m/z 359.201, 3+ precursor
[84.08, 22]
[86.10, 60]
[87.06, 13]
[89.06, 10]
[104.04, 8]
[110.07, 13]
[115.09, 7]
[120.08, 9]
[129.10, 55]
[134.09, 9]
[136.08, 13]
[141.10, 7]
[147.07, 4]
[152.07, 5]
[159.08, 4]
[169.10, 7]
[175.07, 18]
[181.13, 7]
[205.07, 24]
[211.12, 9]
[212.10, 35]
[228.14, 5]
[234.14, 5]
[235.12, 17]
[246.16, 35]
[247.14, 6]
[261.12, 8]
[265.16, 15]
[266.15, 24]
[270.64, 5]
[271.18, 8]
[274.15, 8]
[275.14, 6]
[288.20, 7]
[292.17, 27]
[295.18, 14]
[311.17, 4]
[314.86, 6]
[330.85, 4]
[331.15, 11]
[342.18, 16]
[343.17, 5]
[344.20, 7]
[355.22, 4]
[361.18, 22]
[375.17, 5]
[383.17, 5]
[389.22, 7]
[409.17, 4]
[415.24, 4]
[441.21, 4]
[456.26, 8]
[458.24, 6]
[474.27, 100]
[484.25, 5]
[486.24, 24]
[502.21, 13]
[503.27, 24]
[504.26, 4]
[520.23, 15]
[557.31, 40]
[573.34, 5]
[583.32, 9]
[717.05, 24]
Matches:
* KYPNVDARL [0.99]
Elemental formula: C48H78N14O14 | Theoretical neutral mass: 1074.5822 Da | Share of listed intensity explained: 39% | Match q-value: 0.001 | Protein: Ceramide glucosyltransferase (UGCG, Q16739) | Residues: 104-112 | Observed mass: 1074.581 Da | Order not shown by the fragments: K1-Y2, D6-A7, R8-L9
Assignments: K-NH3 immonium (84.08) | L/I immonium (86.10) | N immonium (87.06) | Y immonium (136.08) | y(2)-NH3 (271.18) | b(2)-H2O (274.15) | b(2)-NH3 (275.14) | y(2) (288.20) | b(2) (292.17) | internal-PNV (311.17) | internal-DAR (343.17) | y(6)^2 (344.20) | internal-YPN (375.17) | b(3) (389.22) | y(4)-H2O (456.26) | y(4) (474.27) | b(4)-NH3 (486.24) | b(4) (503.27) | y(5) (573.34)

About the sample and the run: Taxon: Homo sapiens. The sample: extract: MHC class I immunoprecipitated peptides. Enzyme: none (no digestion step). Spectra were acquired on orbitrap.